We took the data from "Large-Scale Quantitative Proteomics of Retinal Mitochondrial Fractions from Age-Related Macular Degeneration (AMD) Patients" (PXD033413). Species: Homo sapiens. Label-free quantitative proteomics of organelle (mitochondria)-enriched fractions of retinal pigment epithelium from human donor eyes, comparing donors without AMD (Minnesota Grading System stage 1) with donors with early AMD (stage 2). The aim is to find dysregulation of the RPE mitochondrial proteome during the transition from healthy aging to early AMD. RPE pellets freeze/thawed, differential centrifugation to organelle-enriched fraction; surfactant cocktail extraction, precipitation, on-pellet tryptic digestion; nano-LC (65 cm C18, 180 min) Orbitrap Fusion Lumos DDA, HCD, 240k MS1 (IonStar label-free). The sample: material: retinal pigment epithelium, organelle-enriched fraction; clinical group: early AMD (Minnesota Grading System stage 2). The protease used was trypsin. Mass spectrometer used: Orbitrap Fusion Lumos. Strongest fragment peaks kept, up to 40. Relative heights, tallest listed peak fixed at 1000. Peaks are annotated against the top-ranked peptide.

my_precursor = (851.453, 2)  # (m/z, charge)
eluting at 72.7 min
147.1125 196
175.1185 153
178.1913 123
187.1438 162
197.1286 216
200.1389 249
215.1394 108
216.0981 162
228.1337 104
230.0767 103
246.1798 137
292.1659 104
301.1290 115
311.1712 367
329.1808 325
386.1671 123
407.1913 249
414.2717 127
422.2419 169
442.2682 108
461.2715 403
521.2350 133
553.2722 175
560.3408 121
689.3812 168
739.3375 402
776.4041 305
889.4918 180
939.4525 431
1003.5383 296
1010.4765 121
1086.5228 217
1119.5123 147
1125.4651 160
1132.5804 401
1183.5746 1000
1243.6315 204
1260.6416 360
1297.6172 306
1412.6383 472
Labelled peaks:
147.1125,y1
246.1798,y2
461.2715,y4
560.3408,y5
689.3812,y6
776.4041,y7
889.4918,y8
1003.5383,y9
1132.5804,y10
1260.6416,y11
215.1394,b2
329.1808,b3
442.2682,b4
197.1286,b2-H2O
311.1712,b3-H2O
187.1438,a2
414.2717,a4
200.1389,internal NL-CO
216.0981,internal TN
228.1337,internal NL
Top candidate: LTNLQENLSEVSQVK (confidence 0.99)
Formula: C72H124N20O27; Cleavages seen: 12 of 14; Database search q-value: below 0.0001; Precursor neutral mass: 1700.891 Da; Stretches of unproven order: L1-T2, S12-Q13
Likely interfering peptide: YKDNPFSLGESFGSR (2+, m/z 852.40): y1 175.1185, b2 292.1659, b3 407.1913, b4 521.2350, y5 553.2722, y7 739.3375, y9 939.4525, y10 1086.5228, y11 1183.5746, y12 1297.6172, y13 1412.6383